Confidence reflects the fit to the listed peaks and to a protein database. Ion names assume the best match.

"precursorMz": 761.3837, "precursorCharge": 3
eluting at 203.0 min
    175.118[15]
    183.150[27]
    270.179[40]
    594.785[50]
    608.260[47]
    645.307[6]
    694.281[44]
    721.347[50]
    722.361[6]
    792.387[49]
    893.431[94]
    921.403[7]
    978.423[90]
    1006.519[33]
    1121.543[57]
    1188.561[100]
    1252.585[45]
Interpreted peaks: 175.118: y1; 694.281: y6; 921.403: y8; 978.423: y9; 1188.561: y11; 594.785: y11^2; 645.307: y12^2; 270.179: int(VVA)
Peptide candidates:
- STTGTLYVVATPIGNLDDMSAR (90%)
PTMs: none; Error: +1.4 ppm; Matched intensity: 46%; Backbone bonds with an ion: 6 of 21; Source protein: Ribosomal RNA small subunit methyltransferase I (rsmI, A0A2S3WI62); Neutral mass: 2281.129 Da; Order taken from the database: S1-A10, P12-I13, N15-L16, D17-A21

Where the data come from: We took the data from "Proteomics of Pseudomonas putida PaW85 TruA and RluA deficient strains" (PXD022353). The sample comes from Pseudomonas putida KT2440. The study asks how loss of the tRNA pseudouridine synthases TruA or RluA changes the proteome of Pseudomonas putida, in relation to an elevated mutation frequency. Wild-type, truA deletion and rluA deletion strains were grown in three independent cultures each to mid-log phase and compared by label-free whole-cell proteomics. Conditions of this sample: strain: PaW85 (KT2440 isogenic); material: whole cells; genotype: truA deletion; medium: M9 glucose + casamino acids; time: mid-log phase. The proteins were cleaved with trypsin. Mass spectrometer used: LTQ Orbitrap XL.